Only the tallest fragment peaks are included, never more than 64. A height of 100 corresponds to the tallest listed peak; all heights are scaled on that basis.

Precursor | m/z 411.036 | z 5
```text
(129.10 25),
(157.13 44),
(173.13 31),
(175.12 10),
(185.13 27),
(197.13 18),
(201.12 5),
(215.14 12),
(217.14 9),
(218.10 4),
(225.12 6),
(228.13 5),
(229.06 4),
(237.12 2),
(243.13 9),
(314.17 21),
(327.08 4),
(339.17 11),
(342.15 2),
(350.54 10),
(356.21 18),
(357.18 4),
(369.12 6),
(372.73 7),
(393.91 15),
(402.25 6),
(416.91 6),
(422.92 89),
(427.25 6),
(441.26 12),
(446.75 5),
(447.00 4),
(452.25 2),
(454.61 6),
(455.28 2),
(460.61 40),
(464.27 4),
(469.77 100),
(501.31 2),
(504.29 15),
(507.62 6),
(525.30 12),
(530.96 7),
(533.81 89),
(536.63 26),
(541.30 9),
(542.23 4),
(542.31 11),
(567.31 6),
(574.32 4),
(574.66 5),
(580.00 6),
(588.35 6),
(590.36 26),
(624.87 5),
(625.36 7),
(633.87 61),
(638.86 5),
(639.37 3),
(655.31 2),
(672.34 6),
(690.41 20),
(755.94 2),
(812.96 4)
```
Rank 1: ALELNMLSLKGHRSVGGIR
Assignment confidence: confident
Runners-up: none
Modified residues: none
Molecular formula: C88H155N29O25S
Monoisotopic mass: 2050.1470 Da
Matched intensity: 81%
Bond coverage: 15 of 18
Peak identities: y1 at 175.12, y4 at 402.25, y5 at 501.31, y6 at 588.35, y7^2 at 372.73, y8^2 at 441.26, y9^2 at 469.77, y10^2 at 533.81, y10^3 at 356.21, y11^2 at 590.36, y11^3 at 393.91, y12^2 at 633.87, y12^3 at 422.92, y13^2 at 690.41, y13^3 at 460.61, y14^2 at 755.94, y14^3 at 504.29, y15^2 at 812.96, y15^3 at 542.31, y16^3 at 580.00, b2 at 185.13, b3 at 314.17, b4 at 427.25, b5 at 541.30, b6 at 672.34, y10-17^2 at 525.30, y12-18^2 at 624.87, y12-17^2 at 625.36, b6-17 at 655.31, a2 at 157.13, int. LS-28 at 173.13, int. LS at 201.12, int. LE-28 at 215.14, int. LE-18 at 225.12, int. LN at 228.13, int. LE at 243.13, int. ELN-18 at 339.17, int. ELN at 357.18

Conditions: Sample species: Homo sapiens. Protein cleavage by trypsin. Fragmentation method: HCD.